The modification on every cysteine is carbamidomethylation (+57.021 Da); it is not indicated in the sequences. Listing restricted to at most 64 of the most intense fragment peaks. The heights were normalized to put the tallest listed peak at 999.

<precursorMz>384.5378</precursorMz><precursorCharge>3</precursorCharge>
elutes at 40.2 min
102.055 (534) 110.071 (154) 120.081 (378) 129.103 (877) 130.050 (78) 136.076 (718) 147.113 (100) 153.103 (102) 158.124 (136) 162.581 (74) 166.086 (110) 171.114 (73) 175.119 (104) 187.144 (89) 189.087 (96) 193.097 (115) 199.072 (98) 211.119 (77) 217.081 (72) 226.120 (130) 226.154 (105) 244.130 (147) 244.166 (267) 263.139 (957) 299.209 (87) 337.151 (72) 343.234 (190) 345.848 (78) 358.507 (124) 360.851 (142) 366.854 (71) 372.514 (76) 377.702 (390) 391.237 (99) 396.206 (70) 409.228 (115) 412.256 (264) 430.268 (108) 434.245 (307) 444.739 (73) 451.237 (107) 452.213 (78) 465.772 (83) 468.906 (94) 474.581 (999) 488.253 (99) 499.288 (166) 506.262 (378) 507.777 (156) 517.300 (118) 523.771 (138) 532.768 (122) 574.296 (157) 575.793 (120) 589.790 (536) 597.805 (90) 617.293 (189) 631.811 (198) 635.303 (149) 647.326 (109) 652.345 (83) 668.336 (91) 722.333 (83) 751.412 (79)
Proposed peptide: KTISSEDKPF (99%)
Formula: C51H82N12O18
Calculated mass: 1150.5870 Da
Precursor mass error: +4.0 ppm
Explained intensity: 31%
Backbone bonds with an ion: 7 of 9
Termini: one end was not made by the enzyme
Fragment annotation:
102.055 → imm(E)
120.081 → imm(F)
166.086 → y1
263.139 → y2
343.234 → b3
391.237 → y3
412.256 → b4-H2O
430.268 → b4
488.253 → y4-H2O
499.288 → b5-H2O
506.262 → y4
517.300 → b5
617.293 → y5-H2O
635.303 → y5
722.333 → y6

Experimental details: enzyme=trypsin. Spectra from Orbitrap Exploris 480, fragmentation method HCD.